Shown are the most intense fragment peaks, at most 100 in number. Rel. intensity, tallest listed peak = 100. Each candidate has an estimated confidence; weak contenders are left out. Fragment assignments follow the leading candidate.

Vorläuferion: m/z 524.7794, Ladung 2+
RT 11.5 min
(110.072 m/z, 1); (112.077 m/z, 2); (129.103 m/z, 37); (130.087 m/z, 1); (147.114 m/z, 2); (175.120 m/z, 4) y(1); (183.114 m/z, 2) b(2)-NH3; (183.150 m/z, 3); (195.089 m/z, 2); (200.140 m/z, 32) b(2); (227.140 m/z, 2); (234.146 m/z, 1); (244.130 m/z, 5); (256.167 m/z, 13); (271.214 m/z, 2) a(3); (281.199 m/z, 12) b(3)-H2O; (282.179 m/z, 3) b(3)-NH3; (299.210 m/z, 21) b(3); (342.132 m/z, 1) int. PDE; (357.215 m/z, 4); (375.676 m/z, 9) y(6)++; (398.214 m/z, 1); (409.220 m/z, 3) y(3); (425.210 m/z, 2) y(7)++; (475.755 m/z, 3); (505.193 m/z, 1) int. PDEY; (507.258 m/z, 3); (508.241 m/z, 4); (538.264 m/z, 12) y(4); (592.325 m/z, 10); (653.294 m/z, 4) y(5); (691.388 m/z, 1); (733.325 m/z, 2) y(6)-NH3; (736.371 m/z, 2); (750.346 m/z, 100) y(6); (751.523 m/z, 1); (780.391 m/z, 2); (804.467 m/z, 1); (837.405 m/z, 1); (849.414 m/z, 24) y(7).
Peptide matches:
* AKVPDEYAR (confidence 0.99)
Modified residues: none | Calculated monoisotopic mass: 1047.5349 Da | Mass error: +8.9 ppm | Matched intensity: 69% | Protein match: Glutamate--cysteine ligase (C3Y92_10885, A0A4P6I1N4) | Order taken from the database: A1-K2, Y7-A8

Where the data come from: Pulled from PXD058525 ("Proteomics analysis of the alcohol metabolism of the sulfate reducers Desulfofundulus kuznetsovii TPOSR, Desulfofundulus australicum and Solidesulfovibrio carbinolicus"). Enzymatic digestion was performed using trypsin. Acquired on Orbitrap Exploris 480 with HCD.